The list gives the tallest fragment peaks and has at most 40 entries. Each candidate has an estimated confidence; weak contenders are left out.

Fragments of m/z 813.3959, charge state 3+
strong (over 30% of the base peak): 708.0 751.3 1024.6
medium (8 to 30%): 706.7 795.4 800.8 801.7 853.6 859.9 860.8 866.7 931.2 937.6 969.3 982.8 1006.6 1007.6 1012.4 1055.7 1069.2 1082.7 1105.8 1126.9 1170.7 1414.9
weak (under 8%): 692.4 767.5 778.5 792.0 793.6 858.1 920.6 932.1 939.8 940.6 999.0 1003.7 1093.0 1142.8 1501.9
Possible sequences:
- QTK(+8.01)EDVEVSPFDDSFSGFIFK(+8.01) - 99%
Monoisotopic mass: 2437.1660 Da | Precursor error: -0.1 ppm | Explained intensity: 63% | Protein match: Peptide chain release factor 3 (prfC, A6QFN0) | Protein positions: 276-296 | Species: Staphylococcus aureus | Observed mass: 2437.166 Da | Order not fixed by the main ion series: Q1-E7, P10-F11, S16-I19
Explained peaks: 706.7 = y6, 708.0 = y12++, 751.3 = y13++, 792.0 = y14-H2O++, 793.6 = b14++, 800.8 = y14++, 853.6 = y7, 858.1 = b15-H2O++, 920.6 = b8-NH3, 937.6 = b8, 940.6 = y8, 1003.7 = b18-H2O++, 1006.6 = b9-H2O, 1007.6 = b9-NH3, 1024.6 = b9, 1055.7 = y9, 1069.2 = b19++, 1142.8 = b20++, 1170.7 = y10, 1414.9 = y12, 1501.9 = y13

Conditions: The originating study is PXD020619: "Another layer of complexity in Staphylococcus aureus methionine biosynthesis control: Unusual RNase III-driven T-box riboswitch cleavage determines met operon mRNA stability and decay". The sample originates from Staphylococcus aureus subsp. aureus str. Newman. Sample conditions: strain: Newman; material: cells; medium: chemically defined medium without methionine; treatment: methionine addition after methionine deprivation; dose: 10 mM methionine. The proteins were cleaved with trypsin. MS2 resolution: low (0.5 m/z tolerance).